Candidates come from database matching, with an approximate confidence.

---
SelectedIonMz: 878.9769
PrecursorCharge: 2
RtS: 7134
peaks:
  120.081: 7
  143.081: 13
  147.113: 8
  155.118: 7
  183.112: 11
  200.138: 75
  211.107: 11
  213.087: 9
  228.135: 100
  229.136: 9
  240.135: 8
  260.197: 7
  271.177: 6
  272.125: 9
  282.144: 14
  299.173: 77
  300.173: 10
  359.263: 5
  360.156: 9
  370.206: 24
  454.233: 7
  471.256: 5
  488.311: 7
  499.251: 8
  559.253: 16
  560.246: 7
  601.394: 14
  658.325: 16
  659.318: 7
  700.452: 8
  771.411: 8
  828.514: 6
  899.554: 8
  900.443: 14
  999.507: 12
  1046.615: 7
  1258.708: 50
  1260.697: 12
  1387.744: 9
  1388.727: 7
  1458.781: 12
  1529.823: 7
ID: NLAAEPDFAQVLEVLK
Probability correct: 0.99
Modifications: none
Chemical formula: C80H129N19O25
Matched intensity: 82%
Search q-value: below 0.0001
Source protein: N-sulfoglucosamine sulfohydrolase (Sgsh, A0A8I5ZZ84)
Protein positions: 450-465
Neutral mass: 1755.939 Da
Order not shown by the fragments: N1-L2, P6-D7
Peak assignments:
* 120.081 = imm. F
* 143.081 = AA internal
* 147.113 = y(1)
* 200.138 = a(2)
* 211.107 = b(2)-NH3
* 213.087 = PD internal
* 228.135 = b(2)
* 260.197 = y(2)
* 271.177 = a(3)
* 272.125 = AAE internal
* 282.144 = b(3)-NH3
* 299.173 = b(3)
* 359.263 = y(3)
* 360.156 = PDF internal
* 370.206 = b(4)
* 471.256 = a(5)
* 488.311 = y(4)
* 499.251 = b(5)
* 559.253 = PDFAQ internal
* 601.394 = y(5)
* 658.325 = PDFAQV internal
* 700.452 = y(6)
* 828.514 = y(7)
* 899.554 = y(8)
* 1046.615 = y(9)
* 1258.708 = y(11)
* 1387.744 = y(12)
* 1458.781 = y(13)
* 1529.823 = y(14)

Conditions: This sample is of Rattus norvegicus origin. The digesting enzyme was trypsin. The measurements were made on Q Exactive.